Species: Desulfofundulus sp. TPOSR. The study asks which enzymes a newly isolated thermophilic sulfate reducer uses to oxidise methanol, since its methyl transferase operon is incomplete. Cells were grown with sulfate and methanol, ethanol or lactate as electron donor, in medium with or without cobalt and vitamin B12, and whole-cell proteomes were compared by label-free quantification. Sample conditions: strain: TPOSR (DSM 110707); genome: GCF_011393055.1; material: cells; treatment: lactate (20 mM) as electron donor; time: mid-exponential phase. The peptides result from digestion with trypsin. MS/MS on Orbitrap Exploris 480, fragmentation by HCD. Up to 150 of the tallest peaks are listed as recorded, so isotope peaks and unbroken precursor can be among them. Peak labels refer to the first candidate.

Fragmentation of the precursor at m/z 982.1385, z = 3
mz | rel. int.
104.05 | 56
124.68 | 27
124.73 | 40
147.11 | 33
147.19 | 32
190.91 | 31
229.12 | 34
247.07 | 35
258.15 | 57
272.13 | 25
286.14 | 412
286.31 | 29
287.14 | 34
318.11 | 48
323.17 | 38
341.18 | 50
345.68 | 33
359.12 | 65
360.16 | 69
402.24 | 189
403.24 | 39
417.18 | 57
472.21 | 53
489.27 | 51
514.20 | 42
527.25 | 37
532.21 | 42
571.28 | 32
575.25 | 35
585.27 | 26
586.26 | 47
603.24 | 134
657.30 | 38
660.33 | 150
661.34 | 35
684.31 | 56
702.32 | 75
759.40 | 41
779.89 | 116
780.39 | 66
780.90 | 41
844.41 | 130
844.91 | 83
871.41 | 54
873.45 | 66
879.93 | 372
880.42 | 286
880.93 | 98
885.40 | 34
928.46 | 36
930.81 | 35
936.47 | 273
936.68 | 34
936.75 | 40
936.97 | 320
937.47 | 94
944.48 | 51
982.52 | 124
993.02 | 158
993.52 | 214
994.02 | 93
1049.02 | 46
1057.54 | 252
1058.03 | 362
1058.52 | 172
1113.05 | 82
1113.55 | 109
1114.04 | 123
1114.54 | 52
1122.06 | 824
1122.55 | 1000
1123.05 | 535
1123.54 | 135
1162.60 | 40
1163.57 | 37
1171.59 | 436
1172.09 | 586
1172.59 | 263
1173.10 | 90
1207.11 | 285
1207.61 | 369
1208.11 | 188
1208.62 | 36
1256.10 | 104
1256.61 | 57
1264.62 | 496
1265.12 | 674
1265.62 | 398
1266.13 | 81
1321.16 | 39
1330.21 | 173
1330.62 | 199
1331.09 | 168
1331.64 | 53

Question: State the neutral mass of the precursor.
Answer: The value is 2943.394 Da, the product of (m/z − 1.00728) and 3.

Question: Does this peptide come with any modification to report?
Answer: None to report.

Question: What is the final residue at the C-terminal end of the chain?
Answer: The residue is lysine (K).

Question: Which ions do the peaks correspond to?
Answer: 147.11 y1, 402.24 y4, 489.27 y5, 660.33 y7, 759.40 y8, 873.45 y9, 944.48 y10, 1058.52 y11, 779.89 y15++, 844.41 y16++, 879.93 y17++, 936.47 y18++, 993.02 y19++, 1057.54 y20++, 1122.06 y21++, 1171.59 y22++, 1207.11 y23++, 1264.62 y24++, 286.14 b3, 417.18 b4, 532.21 b5, 603.24 b6, 702.32 b7, 871.41 y17-NH3++, 1049.02 y20-NH3++, 1113.05 y21-H2O++, 1162.60 y22-H2O++, 1256.10 y24-NH3++, 1321.16 y25-H2O++, 514.20 b5-H2O, 684.31 b7-H2O, 258.15 a3, 575.25 a6, 247.07 internal MD, 318.11 internal MDA, 360.16 internal DLM, 104.05 immonium M, 287.14 b3 iso1, 403.24 y4 iso1, 661.34 y7 iso1, 780.39 y15++ iso1, 844.91 y16++ iso1, 880.42 y17++ iso1, 880.93 y17++ iso2, 936.97 y18++ iso1, 937.47 y18++ iso2, 993.52 y19++ iso1, 994.02 y19++ iso2, 1113.55 y21-H2O++ iso1, 1122.55 y21++ iso1, 1123.05 y21++ iso2, 1172.09 y22++ iso1, 1172.59 y22++ iso2, 1207.61 y23++ iso1, 1208.11 y23++ iso2, 1208.62 y23++ iso3, 1256.61 y24-NH3++ iso1, 1265.12 y24++ iso1, 1265.62 y24++ iso2, 1266.13 y24++ iso3

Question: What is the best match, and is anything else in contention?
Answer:
  GDLMDAVEEILAETNRENANVGNSPSAK: 0.99

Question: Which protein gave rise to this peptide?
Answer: Ribonucleoside-triphosphate reductase class III catalytic subunit (SAMN02745219_00654, A0A1M6CET6, Desulfofundulus thermosubterraneus), residues 99 to 126.

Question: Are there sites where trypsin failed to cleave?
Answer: 1 found, after R16.

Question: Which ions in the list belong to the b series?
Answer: b3, b4, b5, b6 and b7.

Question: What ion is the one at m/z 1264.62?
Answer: Ion: y24++. m/z: 1264.62. Corresponds to the last 24 residues (DAVEEILAETNRENANVGNSPSAK), charge 2+.